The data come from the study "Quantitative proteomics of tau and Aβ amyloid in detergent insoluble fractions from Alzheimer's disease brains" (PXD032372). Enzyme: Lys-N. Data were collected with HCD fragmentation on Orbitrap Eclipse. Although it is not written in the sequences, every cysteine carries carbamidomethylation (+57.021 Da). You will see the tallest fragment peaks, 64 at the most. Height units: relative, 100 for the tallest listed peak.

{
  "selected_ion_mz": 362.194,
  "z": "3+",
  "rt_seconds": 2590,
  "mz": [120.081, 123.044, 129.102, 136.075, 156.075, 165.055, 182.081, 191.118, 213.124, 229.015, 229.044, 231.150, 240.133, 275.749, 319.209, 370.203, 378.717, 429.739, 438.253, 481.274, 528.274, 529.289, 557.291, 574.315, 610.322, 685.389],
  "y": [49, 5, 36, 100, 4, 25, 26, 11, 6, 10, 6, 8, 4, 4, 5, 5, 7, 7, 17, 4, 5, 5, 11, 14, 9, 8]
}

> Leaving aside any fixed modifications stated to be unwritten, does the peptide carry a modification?
No modifications to list.

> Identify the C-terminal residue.
Y = tyrosine.

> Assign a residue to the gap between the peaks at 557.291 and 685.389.
The peaks are 128.098 apart, matching lysine (K) with residue mass 128.095.

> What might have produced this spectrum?
KEEGLKAFY, secure, 99%

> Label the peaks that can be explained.
136.075 is Imm-Y; 120.081 is Imm-F; 182.081 is y1; 557.291 is b5; 685.389 is b6; 378.717 is b7++; 370.203 is b7-NH3++; 240.133 is b2-H2O

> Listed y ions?
y1.